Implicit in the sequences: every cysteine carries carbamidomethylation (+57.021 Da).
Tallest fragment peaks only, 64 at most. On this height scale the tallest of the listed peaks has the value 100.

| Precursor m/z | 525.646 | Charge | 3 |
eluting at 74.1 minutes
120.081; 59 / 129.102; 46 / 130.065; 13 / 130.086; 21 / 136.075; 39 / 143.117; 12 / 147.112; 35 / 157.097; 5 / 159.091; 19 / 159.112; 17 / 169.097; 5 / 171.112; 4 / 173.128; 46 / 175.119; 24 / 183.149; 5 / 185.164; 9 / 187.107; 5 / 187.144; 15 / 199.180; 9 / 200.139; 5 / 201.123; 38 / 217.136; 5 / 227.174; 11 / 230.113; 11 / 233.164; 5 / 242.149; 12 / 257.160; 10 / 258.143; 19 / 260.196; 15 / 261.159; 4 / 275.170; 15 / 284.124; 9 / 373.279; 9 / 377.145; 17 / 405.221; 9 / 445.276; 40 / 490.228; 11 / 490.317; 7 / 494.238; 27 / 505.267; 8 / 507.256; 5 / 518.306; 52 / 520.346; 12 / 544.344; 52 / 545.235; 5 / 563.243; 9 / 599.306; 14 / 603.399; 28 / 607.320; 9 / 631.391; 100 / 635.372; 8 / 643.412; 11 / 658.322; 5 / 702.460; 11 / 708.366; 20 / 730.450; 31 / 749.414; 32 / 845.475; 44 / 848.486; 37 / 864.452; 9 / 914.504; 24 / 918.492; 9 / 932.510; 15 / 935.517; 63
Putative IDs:
#1 RTFLLVDSVVGIQK	99%
Molecular formula: C72H123N19O20; Theoretical neutral mass: 1573.9192 Da; Backbone bonds with an ion: 10 of 13; Source protein: GTP-binding protein 8 (GTPBP8, Q8N3Z3); Residues: 192-205; Taxon: Homo sapiens; Observed mass: 1573.916 Da
Explained peaks: 147.112 -> y1+, 275.170 -> y2+, 445.276 -> y4+, 544.344 -> y5+, 643.412 -> y6+, 405.221 -> b3+, 518.306 -> b4+, 631.391 -> b5+, 730.450 -> b6+, 845.475 -> b7+, 932.510 -> b8+, 129.102 -> y1-H2O+, 130.086 -> y1-NH3+, 257.160 -> y2-H2O+, 258.143 -> y2-NH3+, 914.504 -> b8-H2O+, 603.399 -> a5+, 702.460 -> a6+, 143.117 -> int(GI-CO), 157.097 -> int(VG), 159.112 -> int(SV-CO), 169.097 -> int(SV-H2O), 171.112 -> int(GI), 187.107 -> int(SV), 199.180 -> int(LL-CO), 227.174 -> int(LL), 233.164 -> int(FL-CO), 242.149 -> int(IQ), 261.159 -> int(FL), 120.081 -> immonium F

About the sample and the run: Species sampled: Homo sapiens. enzyme=trypsin. The experiment used HCD for fragmentation.